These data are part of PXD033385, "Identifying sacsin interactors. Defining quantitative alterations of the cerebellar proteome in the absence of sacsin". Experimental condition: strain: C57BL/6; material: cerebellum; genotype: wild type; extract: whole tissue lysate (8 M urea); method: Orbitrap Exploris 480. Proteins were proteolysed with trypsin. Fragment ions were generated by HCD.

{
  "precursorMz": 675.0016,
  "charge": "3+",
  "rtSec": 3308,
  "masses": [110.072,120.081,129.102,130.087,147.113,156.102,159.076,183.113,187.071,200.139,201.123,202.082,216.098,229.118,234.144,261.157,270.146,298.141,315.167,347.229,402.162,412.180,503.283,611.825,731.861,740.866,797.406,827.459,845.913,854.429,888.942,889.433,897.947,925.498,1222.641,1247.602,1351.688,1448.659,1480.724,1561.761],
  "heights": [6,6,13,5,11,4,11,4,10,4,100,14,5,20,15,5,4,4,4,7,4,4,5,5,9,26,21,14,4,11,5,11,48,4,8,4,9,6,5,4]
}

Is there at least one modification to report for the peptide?
Nope.

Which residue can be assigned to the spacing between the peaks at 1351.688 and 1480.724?
The difference is 129.036, which corresponds to glutamate (E), residue mass 129.043.

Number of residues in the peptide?
A total of 17 residues.

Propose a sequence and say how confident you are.
DISNLEENDETRFILSK
Certainty: 0.99

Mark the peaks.
a2 201.123, y15 2+ 897.947, y12 2+ 740.866, y13 2+ 797.406, b2 229.118, y2 234.144, int. SN 202.082, y1-H2O 129.102, y14 2+ 854.429, y1 147.113, y15-NH3 2+ 889.433, y12-H2O 2+ 731.861, y11 1351.688, y10 1222.641, y3 347.229, Imm-F 120.081, y10 2+ 611.825, y15-H2O 2+ 888.942, y1-NH3 130.087, y12 1480.724, int. ISN 315.167, y14-NH3 2+ 845.913, b3-H2O 298.141, b4-H2O 412.180

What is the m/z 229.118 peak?
m/z 229.118 is labelled b2, which refers to the first 2 residues (DI), charge 1+.

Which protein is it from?
Sodium-dependent neutral amino acid transporter SLC6A17 (SLC6A17, Q9H1V8, Homo sapiens), residues 663 to 679 (other genes whose proteins hold it: 1).